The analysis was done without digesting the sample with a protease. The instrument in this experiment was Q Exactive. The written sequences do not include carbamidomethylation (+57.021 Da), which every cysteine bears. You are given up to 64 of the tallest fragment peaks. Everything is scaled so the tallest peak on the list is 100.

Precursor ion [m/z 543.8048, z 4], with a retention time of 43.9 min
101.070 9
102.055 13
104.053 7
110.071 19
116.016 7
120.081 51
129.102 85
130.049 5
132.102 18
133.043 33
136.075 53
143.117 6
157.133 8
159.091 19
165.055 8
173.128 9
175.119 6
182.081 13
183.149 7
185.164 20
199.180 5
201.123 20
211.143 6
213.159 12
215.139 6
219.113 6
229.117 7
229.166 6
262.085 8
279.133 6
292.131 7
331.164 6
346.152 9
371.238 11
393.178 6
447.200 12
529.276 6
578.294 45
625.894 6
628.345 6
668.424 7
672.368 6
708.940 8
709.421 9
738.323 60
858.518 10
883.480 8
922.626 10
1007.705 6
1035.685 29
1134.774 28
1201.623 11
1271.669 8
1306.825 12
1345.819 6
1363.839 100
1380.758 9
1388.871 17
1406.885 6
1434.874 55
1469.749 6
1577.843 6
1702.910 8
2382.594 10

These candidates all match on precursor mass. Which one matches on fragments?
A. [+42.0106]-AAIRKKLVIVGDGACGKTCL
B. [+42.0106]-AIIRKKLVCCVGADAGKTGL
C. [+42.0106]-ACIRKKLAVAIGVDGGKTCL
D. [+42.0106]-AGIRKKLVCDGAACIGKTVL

Answer A: [+42.0106]-AAIRKKLVIVGDGACGKTCL. b and y ions matched: 11 for A, 2 for B, 4 for C and 1 for D.

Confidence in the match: very high
Marked peaks:
mz,ion
1363.839,b13
738.323,y6
1434.874,b14
578.294,y5
133.043,immonium C(cam)
1035.685,b9
1134.774,b10
132.102,y1
1306.825,b12
447.200,int. CGKT
922.626,b8
346.152,int. CGK
709.421,b14-NH3++
708.940,b14-H2O++
292.131,y2
1345.819,b13-H2O
1406.885,a14
1007.705,a9
393.178,y3